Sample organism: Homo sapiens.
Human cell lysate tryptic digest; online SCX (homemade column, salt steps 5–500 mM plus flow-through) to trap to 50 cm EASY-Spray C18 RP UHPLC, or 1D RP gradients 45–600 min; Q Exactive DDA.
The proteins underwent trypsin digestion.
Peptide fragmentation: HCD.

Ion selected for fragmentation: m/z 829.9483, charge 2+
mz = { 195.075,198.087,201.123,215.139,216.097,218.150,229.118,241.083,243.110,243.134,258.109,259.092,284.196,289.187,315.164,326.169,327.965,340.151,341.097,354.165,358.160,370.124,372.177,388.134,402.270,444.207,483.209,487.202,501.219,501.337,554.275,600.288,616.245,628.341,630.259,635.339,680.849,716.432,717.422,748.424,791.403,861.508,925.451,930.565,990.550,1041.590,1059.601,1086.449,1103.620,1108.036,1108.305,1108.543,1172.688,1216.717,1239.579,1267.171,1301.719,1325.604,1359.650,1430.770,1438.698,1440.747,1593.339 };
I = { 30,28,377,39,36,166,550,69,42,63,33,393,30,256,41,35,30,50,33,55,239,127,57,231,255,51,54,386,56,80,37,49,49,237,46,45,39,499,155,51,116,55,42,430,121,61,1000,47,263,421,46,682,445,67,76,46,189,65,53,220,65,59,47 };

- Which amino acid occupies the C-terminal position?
  It is lysine (K).

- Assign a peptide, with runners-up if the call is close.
  1. VEEEIQ[Deamidated]TLSQVLAAK [0.99]

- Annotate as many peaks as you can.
  198.087 -> internal SQ-H2O, 201.123 -> a2+, 215.139 -> internal TL, 216.097 -> internal SQ, 218.150 -> y2+, 229.118 -> b2+, 241.083 -> internal EE-H2O, 243.134 -> internal EI, 259.092 -> internal EE, 284.196 -> internal VLA, 289.187 -> y3+, 315.164 -> internal SQV, 340.151 -> b3-H2O+, 354.165 -> internal EEI-H2O, 358.160 -> b3+, 370.124 -> internal EEE-H2O, 372.177 -> internal EEI, 388.134 -> internal EEE, 402.270 -> y4+, 487.202 -> b4+, 501.219 -> internal EEEI, 501.337 -> y5+, 600.288 -> b5+, 716.432 -> y7+, 925.451 -> b8-H2O+, 930.565 -> y9+, 1041.590 -> y10-H2O+, 1059.601 -> y10+, 1172.688 -> y11+, 1301.719 -> y12+, 1430.770 -> y13+